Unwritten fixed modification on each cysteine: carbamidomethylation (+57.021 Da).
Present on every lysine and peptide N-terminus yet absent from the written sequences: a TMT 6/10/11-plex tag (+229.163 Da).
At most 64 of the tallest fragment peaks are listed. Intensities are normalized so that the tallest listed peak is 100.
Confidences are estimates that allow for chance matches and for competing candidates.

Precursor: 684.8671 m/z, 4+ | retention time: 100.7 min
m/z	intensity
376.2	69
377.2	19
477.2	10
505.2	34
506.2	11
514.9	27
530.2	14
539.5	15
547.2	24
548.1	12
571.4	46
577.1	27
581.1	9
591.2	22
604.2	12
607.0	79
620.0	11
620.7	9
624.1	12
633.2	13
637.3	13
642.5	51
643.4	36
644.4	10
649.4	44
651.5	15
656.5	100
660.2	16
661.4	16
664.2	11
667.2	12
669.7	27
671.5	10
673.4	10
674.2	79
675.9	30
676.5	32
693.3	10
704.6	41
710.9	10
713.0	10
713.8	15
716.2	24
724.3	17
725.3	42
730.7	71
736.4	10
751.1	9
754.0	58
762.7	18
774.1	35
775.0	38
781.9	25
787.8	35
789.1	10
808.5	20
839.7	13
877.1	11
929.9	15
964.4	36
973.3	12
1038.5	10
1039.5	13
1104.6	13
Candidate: QEPLLFALAVCSQCADINTK
Reliability: good, 90%
Next best: none in contention
Modified residues: only the fixed ones | Formula: C114[13C]8H200N28[15N]2O36S2 | Calculated monoisotopic mass: 2735.4392 Da | Precursor error: +0.0 ppm | Bond coverage: 7 of 19 | Organism: Mus musculus | Precursor neutral mass: 2735.439 Da
Peak assignments: y1 (376.2), y1 isotope (377.2), y2 (477.2), b10^2 (656.5), y4 (704.6), b11^2 (736.4), y11^2 (762.7), y15^2 (964.4)

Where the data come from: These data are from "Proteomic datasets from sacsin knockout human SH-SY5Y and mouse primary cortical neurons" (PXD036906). Taxon: Mus musculus. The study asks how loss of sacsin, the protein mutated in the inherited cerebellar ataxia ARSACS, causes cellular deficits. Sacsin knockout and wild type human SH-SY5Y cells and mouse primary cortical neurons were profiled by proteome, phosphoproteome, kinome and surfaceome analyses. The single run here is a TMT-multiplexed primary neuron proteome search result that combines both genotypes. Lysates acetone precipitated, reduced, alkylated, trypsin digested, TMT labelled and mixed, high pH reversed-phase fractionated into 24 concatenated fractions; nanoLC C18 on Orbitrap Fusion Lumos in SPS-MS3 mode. Digestion: trypsin. Fragmentation | CID. Fragment m/z values are accurate only to about 0.5.